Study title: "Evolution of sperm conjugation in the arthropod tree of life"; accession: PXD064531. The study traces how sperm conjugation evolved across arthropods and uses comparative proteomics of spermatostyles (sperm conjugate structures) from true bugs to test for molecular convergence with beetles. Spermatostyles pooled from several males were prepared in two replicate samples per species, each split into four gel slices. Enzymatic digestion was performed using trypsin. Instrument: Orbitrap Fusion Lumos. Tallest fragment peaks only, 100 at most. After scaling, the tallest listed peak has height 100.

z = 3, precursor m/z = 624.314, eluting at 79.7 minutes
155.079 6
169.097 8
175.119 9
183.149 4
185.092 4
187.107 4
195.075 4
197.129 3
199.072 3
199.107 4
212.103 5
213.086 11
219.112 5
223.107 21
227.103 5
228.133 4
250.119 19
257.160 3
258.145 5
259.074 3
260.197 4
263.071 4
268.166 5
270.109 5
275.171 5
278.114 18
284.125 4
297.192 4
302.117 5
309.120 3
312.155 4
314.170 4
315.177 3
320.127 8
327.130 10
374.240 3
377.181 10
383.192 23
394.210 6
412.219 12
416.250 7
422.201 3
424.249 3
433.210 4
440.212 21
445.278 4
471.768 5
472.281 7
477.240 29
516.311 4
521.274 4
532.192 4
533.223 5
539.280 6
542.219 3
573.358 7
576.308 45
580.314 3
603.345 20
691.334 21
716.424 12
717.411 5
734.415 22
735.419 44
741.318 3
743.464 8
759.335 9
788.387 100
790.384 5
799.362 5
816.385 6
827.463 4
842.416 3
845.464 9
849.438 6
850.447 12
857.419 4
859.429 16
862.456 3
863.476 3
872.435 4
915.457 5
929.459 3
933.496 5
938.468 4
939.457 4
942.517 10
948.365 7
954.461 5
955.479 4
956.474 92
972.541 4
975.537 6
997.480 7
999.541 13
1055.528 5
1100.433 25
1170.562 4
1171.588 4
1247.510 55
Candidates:
* NYVGPGIDVPAPDVGTSGR - 99%
PTMs: none
Molecular formula: C81H127N23O28
Monoisotopic mass: 1869.9221 Da
Backbone bonds with an ion: 11 of 18
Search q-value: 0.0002
Observed mass: 1869.920 Da
Residues whose order the peaks leave open: N1-Y2, G4-I7, G15-G18
Fragment annotation: 175.119 -> y1+ | 212.103 -> int(GPG) | 250.119 -> a2+ | 258.145 -> int(VGT) | 268.166 -> int(PGI) | 278.114 -> b2+ | 284.125 -> int(APD) | 312.155 -> int(DVP) | 377.181 -> b3+ | 383.192 -> int(PGID) | 477.240 -> y5+ | 576.308 -> y6+ | 691.334 -> y7+ | 788.387 -> y8+ | 799.362 -> b8-NH3+ | 816.385 -> b8+ | 859.429 -> y9+ | 915.457 -> b9+ | 938.468 -> y10-H2O+ | 939.457 -> y10-NH3+ | 956.474 -> y10+ | 1170.562 -> y12+